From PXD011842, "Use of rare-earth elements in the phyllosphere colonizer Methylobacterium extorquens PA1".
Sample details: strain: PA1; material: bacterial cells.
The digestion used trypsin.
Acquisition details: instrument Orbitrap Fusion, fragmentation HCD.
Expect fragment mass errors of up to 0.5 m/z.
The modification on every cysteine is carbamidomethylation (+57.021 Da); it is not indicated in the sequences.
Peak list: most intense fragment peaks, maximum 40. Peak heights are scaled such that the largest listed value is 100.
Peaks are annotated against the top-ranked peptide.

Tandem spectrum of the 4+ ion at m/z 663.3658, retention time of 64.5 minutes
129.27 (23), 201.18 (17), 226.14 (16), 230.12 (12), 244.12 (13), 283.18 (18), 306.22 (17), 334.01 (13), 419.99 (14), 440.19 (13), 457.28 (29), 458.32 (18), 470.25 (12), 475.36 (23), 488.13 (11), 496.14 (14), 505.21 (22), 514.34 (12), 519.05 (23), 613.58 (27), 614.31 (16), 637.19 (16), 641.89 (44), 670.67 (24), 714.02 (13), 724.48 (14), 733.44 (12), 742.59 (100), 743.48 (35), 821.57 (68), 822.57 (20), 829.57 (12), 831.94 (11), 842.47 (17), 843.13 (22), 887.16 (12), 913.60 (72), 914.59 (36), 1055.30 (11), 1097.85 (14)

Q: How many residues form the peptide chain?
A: 26 residues in total.

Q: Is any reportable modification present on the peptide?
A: No, there is none to report.

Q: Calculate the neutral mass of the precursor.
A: M = (m/z − 1.00728) × 4 = 2649.434 Da.

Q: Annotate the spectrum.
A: 913.60: y8, 1097.85: y10, 614.31: y11++, 670.67: y12++, 714.02: y13++, 842.47: y16++, 637.19: y18+++, 1055.30: y20++, 129.27: b2, 613.58: b7, 724.48: b8-H2O, 821.57: b9-H2O, 742.59: b8 or y14++, 914.59: y8 isotope

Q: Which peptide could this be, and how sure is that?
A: GATALKAEPQSLGSIEALPFAKPEPK (0.99)

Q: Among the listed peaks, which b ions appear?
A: b2 and b7.